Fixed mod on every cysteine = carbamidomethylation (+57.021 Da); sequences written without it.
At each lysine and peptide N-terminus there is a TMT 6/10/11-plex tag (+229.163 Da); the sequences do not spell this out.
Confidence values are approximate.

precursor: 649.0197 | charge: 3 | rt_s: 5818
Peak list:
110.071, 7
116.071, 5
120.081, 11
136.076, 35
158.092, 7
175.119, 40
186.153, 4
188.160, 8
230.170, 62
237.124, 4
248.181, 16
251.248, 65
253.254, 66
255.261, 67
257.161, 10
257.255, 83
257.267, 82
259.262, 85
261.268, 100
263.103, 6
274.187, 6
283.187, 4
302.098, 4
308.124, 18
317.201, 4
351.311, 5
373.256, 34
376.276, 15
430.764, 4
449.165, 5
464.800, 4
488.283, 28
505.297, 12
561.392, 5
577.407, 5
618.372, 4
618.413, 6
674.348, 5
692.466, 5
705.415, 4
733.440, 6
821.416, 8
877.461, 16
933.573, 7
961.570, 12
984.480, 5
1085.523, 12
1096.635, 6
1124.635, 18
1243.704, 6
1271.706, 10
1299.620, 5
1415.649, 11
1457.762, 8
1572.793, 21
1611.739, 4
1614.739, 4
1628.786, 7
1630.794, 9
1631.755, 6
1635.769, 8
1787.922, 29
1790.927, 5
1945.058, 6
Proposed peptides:
1. SGKETYFADDVVR [99%]
Modified residues: only the fixed ones
Chemical formula: C81[13C]8H139N19[15N]2O27
Monoisotopic mass: 1944.0358 Da
Mass error: +0.7 ppm
Bond coverage: 9 of 12
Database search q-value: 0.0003
Species: Mytilus galloprovincialis
Measured neutral mass: 1944.037 Da
Annotated peaks: {"120.081": "imm F", "136.076": "imm Y", "158.092": "y1-NH3+", "175.119": "y1+", "230.170": "cleaved tag", "257.161": "y2-NH3+", "274.187": "y2+", "302.098": "internal ADD", "317.201": "b1+", "373.256": "y3+", "430.764": "b4++", "449.165": "internal FADD", "488.283": "y4+", "674.348": "y6+", "821.416": "y7+", "877.461": "b12-NH3++", "933.573": "a5+", "961.570": "b5+", "984.480": "y8+", "1085.523": "y9+", "1096.635": "a6+", "1124.635": "b6+", "1243.704": "a7+", "1271.706": "b7+", "1457.762": "b9+", "1572.793": "b10+"}

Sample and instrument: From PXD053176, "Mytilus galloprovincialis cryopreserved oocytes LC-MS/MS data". The material is from Mytilus galloprovincialis. Sample details: material: oocytes; multiplexed conditions: seawater control, DMSO 1.5 M, ethylene glycol 1.5 M, each cryoprotectant with flash freezing or monitored slow freezing; fraction: 4. Protease: trypsin. The spectra were recorded on LTQ Orbitrap Elite.